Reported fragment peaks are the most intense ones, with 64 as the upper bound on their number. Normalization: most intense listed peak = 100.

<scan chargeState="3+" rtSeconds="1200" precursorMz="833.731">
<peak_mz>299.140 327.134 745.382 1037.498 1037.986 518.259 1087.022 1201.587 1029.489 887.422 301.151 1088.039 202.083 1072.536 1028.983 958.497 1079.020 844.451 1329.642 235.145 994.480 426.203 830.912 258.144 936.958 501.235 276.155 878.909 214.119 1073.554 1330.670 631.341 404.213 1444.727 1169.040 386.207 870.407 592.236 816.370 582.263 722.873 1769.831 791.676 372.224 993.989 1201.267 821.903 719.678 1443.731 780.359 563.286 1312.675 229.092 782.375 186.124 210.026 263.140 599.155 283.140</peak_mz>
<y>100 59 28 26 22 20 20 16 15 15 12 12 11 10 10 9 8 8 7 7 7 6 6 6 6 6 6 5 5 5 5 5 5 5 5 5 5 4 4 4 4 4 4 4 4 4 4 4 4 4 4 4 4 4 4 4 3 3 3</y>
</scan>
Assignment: YYVSNVNTDNKENNVNINQEK
Estimated confidence: secure, 99%
Elemental formula: C105H163N31O40 | Theoretical neutral mass: 2498.1674 Da | Matched intensity: 76% | Neutral mass: 2498.171 Da
Labelled peaks: y2 +EK = 276.155, y3 +Q = 404.213, y4 +N = 518.259, y5 +I = 631.341, y6 +N = 745.382, y7 +V = 844.451, y8 +N = 958.497, y9 +N = 1072.536, y10 +E = 1201.587, y12 +NK = 1443.731, y15^2 +NTD = 887.422, y16^2 +V = 936.958, y17^2 +N = 993.989, y18^2 +S = 1037.498, y19^2 +V = 1087.022, b2 +YY = 327.134, b3 +V = 426.203, y2-18 = 258.144, y3-18 = 386.207, y4-17 = 501.235, y14-17^2 = 821.903, y15-17^2 = 878.909, y18-17^2 = 1028.983, a2 = 299.140, internal NV-28 = 186.124, internal SN = 202.083, internal NV = 214.119, internal NN = 229.092, internal YV-28 = 235.145, internal YV = 263.140, internal VSN-18 = 283.140, internal VSN = 301.151, y18-17^2+i = 1029.489, y12+i = 1444.727

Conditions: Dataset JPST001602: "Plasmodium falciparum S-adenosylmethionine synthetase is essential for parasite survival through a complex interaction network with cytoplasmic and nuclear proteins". Recorded for this sample: organism: Plasmodium falciparum; strain: NF54; extract: streptavidin pull-down of biotinylated proteins; method: nanoLC-MS/MS Orbitrap Exploris 480 DDA positive mode. Enzyme used for proteolysis: trypsin. The method of fragmentation was HCD.